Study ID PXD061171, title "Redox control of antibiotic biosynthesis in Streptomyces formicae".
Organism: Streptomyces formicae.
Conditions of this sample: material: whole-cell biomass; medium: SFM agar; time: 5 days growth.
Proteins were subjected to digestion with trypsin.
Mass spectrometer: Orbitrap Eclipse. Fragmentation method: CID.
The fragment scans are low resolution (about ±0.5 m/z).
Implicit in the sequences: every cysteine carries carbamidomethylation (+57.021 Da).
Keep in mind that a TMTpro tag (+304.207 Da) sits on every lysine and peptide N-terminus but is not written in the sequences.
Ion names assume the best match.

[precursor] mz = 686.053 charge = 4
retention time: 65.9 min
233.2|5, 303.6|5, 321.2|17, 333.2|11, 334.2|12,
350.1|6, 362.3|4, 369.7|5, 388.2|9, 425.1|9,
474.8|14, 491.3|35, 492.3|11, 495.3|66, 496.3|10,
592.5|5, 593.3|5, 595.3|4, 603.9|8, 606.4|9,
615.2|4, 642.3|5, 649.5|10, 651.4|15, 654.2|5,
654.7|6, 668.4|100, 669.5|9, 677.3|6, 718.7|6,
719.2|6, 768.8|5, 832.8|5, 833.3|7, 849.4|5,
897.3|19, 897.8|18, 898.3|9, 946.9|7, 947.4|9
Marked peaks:
- a1, 334.2
- b1, 362.3
- y3, 425.1
- b6 2+, 474.8
- b3, 606.4
- y10 2+, 654.2
- y16-H2O 3+, 668.4
- y11 2+, 718.7
- y13 2+, 832.8
- b5, 849.4
- y14 2+, 897.3
- y15 2+, 946.9
Sequence: GPM[Oxidation]DQVEEVEGDFEHCHYSR - highly likely, 90%
Modifications: oxidation on M3
Molecular formula: C109[13C]7H170N30[15N]2O41S2
Calculated monoisotopic mass: 2740.1818 Da
Intensity explained: 39%
Backbone bonds with an ion: 8 of 19
Protein's organism: Streptomyces formicae
Observed mass: 2740.183 Da
Stretches of unproven order: P2-M3, D4-Q5, E8-V9, G11-H17, Y18-R20